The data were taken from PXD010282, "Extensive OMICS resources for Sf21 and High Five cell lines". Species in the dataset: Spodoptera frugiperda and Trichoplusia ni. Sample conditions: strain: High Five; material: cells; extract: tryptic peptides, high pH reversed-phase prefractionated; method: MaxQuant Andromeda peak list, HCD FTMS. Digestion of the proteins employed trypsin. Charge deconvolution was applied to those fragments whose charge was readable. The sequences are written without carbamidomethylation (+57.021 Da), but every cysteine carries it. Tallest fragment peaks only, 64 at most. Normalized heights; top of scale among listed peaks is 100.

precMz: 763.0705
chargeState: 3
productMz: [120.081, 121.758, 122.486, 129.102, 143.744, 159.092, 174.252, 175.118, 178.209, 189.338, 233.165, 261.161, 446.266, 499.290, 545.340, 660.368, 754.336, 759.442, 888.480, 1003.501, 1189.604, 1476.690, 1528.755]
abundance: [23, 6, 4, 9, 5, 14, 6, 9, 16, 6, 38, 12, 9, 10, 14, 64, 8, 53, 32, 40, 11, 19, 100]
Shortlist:
1. IFEAAKVPIEWDEVDVTAVR (prob. 99%)
Explained intensity: 83%; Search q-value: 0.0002; Order not fixed by the main ion series: I1-F2, E3-K6, P8-E10, V14-D15, T17-V19
Fragment ions: 175.12 is y1, 446.27 is y4, 545.34 is y5, 888.48 is y8, 1003.50 is y9, 1189.60 is y10, 261.16 is b2, 660.37 is b6, 759.44 is b7, 1528.76 is b13, 233.17 is a2, 120.08 is imm F, 159.09 is imm W